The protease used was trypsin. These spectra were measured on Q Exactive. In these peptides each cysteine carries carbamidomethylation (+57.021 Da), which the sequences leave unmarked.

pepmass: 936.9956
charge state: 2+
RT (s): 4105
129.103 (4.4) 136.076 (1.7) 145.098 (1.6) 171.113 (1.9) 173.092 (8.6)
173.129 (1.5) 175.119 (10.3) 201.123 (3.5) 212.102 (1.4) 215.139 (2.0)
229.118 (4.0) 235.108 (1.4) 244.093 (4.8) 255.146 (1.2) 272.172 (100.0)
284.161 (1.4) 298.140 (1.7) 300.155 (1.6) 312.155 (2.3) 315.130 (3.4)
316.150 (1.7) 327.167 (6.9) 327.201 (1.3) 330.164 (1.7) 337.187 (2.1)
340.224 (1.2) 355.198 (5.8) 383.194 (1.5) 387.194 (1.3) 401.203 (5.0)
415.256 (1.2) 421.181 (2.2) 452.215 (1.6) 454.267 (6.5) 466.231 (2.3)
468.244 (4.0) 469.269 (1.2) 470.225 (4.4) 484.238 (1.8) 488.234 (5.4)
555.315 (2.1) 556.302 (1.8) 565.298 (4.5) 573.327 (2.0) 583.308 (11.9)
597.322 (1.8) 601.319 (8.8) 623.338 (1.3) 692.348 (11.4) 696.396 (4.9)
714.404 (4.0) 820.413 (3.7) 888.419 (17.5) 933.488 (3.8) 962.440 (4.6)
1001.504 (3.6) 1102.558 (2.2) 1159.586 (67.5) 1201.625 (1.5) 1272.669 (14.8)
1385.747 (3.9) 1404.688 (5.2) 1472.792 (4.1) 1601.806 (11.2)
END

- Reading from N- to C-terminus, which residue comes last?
  That is arginine (R).

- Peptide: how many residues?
  Number of residues: 17.

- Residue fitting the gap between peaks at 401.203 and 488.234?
  The distance between the peaks is 87.031, which fits the residue mass of serine (S), 87.032.

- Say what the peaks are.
  175.119	y1+ +R
272.172	y2+ +P
387.194	y3+ +D
692.348	y6+ +PHA
820.413	y7+ +Q
933.488	y8+ +L
1159.586	y10+ +PE
1272.669	y11+ +L
1385.747	y12+ +L
1472.792	y13+ +S
173.092	b2+ +TA
401.203	b4+ +VE
488.234	b5+ +S
601.319	b6+ +L
714.404	b7+ +L
1601.806	b15+
255.146	y2-NH3+
383.194	b4-H2O+
470.225	b5-H2O+
583.308	b6-H2O+
696.396	b7-H2O+
145.098	a2+
573.327	a6+
171.113	internal AV
173.129	internal SL-CO
201.123	internal SL
229.118	internal VE
298.140	internal VES-H2O
300.155	internal AVE
312.155	internal ESL-H2O
316.150	internal VES
330.164	internal ESL
421.181	internal PHAD
468.244	internal PELQ
565.298	internal PELQP

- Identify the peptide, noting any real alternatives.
  TAVESLLPELQPHADPR, confident, 99%

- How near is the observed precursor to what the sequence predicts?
  Error in ppm: +1.3 (calculated m/z 936.9943).

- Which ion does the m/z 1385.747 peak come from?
  Ion: y12+. m/z: 1385.747. Corresponds to the last 12 residues (LLPELQPHADPR), charge 1+.

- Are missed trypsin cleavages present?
  There are none.